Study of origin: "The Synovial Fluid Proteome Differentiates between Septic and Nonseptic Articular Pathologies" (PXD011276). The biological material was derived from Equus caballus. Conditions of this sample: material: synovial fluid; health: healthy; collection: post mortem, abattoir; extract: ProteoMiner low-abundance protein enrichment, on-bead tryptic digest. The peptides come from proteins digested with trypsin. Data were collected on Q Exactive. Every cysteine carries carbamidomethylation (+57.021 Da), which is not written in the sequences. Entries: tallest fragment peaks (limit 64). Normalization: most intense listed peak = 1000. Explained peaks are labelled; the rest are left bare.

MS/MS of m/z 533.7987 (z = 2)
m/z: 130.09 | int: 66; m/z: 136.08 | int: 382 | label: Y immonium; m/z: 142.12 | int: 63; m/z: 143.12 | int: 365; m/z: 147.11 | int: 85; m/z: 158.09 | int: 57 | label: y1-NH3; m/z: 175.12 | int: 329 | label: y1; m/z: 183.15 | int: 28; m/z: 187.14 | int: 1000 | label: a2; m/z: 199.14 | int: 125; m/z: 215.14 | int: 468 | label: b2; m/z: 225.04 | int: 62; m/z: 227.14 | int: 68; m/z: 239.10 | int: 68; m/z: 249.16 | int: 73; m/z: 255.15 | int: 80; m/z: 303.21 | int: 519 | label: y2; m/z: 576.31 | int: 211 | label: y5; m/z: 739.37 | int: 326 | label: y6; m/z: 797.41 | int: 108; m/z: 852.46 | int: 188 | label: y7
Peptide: TLIYGTN[+0.9840]KR
Probability: 0.99
Explained intensity: 75%
Backbone bonds with an ion: 5 of 8
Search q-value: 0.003
Protein's organism: Equus caballus
Neutral mass: 1065.583 Da
Order not fixed by the main ion series: T1-L2, G5-N7